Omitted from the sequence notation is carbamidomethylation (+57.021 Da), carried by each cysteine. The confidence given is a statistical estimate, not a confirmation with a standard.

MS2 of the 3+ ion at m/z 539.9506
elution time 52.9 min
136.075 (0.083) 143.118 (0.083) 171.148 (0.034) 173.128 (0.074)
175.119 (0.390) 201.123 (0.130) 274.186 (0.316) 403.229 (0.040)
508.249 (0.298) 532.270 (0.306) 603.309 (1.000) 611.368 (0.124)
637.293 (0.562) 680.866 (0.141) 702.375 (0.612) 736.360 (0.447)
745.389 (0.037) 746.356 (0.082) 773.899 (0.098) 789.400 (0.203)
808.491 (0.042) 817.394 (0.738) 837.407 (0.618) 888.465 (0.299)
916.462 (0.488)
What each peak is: 175.119 = y1 +R, 603.309 = y4 +KH(ox)M(ox), 532.270 = y8^2+, 745.389 = y12^2+, 817.394 = b7, 916.462 = b8 +V, 789.400 = a7, 888.465 = a8
Call: QRAAQFDVVKH(ox)M(ox)R [more likely than not]
Measured neutral mass: 1616.830 Da

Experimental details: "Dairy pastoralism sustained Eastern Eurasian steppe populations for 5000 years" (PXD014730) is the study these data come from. The specimen is from Homo sapiens. Peptides were generated by digestion with trypsin. Instrument used: Q Exactive.